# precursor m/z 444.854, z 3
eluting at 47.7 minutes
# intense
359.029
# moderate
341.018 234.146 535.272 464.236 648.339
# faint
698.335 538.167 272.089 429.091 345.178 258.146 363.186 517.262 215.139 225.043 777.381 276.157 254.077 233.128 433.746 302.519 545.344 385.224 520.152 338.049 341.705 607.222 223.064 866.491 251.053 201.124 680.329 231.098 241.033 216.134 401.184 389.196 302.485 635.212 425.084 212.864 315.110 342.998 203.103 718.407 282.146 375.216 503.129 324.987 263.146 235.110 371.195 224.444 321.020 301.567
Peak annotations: 234.146 = y2; 363.186 = y3; 464.236 = y4; 535.272 = y5; 698.335 = y6; 338.049 = b2; 425.084 = b3; 538.167 = b4; 635.212 = b5; 216.134 = y2-H2O; 345.178 = y3-H2O; 517.262 = y5-H2O; 680.329 = y6-H2O; 777.381 = y7-H2O; 389.196 = y7-H2O(2+); 520.152 = b4-H2O; 607.222 = a5
What it could be: {"DC[Cysteinyl]SLPYATESK": "90%"}
Elemental formula: C54H85N13O22S2
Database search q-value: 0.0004
Neutral mass: 1331.540 Da
Residues the ladder does not order: D1-C2, S10-K11

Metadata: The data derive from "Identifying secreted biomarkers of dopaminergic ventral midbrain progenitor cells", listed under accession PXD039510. Sampled organism(s): Homo sapiens. Sample conditions: method: label-free LC-MS/MS, Q Exactive HF-X. The protein sample was treated with trypsin for digestion. Acquired with HCD fragmentation.